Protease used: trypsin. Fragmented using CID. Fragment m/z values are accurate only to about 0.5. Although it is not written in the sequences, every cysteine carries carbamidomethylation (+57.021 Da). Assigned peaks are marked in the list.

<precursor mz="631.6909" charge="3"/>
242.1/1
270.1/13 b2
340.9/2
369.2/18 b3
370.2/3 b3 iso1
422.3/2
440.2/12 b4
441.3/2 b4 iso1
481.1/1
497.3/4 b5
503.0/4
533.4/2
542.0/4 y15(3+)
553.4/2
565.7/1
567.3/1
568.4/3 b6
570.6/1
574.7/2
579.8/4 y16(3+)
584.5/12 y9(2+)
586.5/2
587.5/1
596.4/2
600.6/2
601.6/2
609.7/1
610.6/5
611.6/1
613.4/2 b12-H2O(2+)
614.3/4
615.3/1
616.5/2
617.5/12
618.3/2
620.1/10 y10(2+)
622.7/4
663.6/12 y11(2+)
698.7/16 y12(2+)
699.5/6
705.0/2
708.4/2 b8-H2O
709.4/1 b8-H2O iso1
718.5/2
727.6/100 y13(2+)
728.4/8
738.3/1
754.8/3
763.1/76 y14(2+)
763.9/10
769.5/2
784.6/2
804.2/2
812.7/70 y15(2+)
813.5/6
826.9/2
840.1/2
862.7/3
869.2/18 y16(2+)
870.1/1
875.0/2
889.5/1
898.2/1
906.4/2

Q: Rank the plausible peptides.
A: [Carbamyl]-LIVAGASAYPRTIDFKK
How sure: 85%
Close rivals: other, 15%

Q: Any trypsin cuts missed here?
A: Yes; the enzyme missed 2, after R11 and K16.

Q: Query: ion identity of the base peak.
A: At m/z 727.6 the ion is y13(2+), which denotes the last 13 residues (GASAYPRTIDFKK), charge 2+.

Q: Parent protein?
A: Serine hydroxymethyltransferase (glyA, P39148), residues 166 to 182.

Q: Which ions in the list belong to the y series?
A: y9, y10, y11, y12, y13, y14, y15 and y16.